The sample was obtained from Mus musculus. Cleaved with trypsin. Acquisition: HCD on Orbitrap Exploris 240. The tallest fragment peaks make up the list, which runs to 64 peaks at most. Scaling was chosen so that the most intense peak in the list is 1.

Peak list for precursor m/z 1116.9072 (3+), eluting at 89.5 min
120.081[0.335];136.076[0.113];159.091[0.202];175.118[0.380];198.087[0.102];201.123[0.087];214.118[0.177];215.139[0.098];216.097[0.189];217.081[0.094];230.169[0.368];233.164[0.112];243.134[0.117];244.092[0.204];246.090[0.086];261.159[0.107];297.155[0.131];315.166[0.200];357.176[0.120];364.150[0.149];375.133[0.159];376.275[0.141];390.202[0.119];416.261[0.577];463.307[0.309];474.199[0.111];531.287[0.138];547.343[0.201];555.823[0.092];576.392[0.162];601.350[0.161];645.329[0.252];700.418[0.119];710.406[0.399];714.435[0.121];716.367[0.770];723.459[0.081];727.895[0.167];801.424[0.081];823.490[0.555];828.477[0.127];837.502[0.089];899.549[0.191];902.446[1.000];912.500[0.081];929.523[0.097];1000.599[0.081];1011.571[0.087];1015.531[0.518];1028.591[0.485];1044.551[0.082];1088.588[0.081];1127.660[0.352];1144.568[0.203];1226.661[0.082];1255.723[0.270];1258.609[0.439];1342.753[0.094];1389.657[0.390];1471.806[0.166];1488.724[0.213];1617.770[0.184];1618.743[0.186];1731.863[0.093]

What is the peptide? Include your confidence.
VNTLNK(tmt)EVQSEFIEVMNEIWANDQIR (99%)

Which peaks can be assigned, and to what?
175.118 y1; 416.261 y3; 531.287 y4; 645.329 y5; 716.367 y6; 902.446 y7; 1015.531 y8; 1144.568 y9; 1258.609 y10; 1389.657 y11; 1488.724 y12; 1617.770 y13; 214.118 b2; 315.166 b3; 899.549 b6; 1028.591 b7; 1127.660 b8; 1255.723 b9; 1342.753 b10; 297.155 b3-H2O; 1011.571 b7-NH3; 555.823 b8-NH3 2+; 801.424 b12-NH3 2+; 1000.599 a7; 198.087 NT-H2O internal; 215.139 TL internal; 216.097 NT internal; 217.081 SE internal; 233.164 FI-CO internal; 243.134 IE internal; 244.092 NE internal; 246.090 MN internal; 261.159 FI internal; 357.176 EVQ internal; 364.150 SEF internal; 375.133 MNE internal; 390.202 EFI internal; 474.199 EVMN internal; 601.350 NK(tmt)E internal; 700.418 NK(tmt)EV internal; 714.435 LNK(tmt)E internal; 120.081 immonium F; 159.091 immonium W; 230.169 cleaved tag

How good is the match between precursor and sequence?
The deviation from the calculated m/z of 1116.9080 is -0.7 ppm.

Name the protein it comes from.
Trifunctional enzyme subunit alpha, mitochondrial (Hadha, Q8BMS1), residues 61 to 86.

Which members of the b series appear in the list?
b2, b3, b6, b7, b8, b9 and b10.